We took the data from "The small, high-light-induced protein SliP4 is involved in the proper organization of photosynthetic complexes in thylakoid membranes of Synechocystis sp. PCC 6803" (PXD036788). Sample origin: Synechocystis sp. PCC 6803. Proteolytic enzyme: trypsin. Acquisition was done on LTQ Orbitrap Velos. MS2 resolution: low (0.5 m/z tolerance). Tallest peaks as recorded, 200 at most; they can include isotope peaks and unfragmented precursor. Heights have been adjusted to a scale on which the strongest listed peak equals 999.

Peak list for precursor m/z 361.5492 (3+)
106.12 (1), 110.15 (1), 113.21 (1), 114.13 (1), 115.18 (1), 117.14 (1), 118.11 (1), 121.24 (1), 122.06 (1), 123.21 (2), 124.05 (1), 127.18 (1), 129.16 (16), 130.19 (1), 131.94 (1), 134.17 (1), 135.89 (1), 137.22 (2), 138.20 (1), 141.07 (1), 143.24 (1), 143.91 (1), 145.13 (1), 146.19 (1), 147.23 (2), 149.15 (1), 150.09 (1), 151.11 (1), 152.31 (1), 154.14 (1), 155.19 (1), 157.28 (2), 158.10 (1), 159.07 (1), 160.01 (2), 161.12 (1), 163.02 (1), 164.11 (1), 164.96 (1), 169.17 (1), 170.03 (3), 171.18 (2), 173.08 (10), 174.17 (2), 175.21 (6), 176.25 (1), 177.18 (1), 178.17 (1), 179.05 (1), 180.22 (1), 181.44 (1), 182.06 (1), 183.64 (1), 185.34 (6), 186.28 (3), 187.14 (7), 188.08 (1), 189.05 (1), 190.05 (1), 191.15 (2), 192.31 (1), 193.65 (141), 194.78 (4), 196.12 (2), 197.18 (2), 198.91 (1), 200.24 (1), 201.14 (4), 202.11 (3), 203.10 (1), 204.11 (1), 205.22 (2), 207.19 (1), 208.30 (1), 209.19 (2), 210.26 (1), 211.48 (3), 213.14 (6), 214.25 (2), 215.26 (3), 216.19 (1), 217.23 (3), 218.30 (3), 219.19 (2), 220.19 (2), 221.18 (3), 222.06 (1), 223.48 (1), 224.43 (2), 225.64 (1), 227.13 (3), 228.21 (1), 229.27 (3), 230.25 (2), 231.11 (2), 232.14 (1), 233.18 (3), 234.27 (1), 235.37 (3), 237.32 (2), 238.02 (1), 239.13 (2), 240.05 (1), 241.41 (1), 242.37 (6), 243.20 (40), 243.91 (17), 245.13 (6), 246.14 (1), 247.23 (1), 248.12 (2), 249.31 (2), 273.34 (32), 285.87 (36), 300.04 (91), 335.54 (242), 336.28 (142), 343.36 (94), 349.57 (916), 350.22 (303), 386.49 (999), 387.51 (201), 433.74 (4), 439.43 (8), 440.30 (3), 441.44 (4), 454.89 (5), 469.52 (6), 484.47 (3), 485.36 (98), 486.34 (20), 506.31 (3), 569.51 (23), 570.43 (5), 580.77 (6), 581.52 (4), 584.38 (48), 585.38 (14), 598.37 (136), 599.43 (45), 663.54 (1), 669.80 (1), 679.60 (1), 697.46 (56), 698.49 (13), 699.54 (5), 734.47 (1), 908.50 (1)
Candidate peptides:
  IKQDIVPNR: probable
Modifications: none; Molecular formula: C47H83N15O14; Precursor error: +1.3 ppm; Explained intensity: 67%; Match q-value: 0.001; Organism: Synechocystis sp.; Observed mass: 1081.626 Da; Residues the ladder does not order: I1-V6, P7-R9
Annotated peaks: 386.49 = y3 | 349.57 = b6^2+ | 387.51 = y3 isotope | 193.65 = y3^2+ | 598.37 = y5 or b5 | 485.36 = y4 or b4 | 300.04 = y5^2+ or b5^2+ | 697.46 = b6 | 698.49 = b6 isotope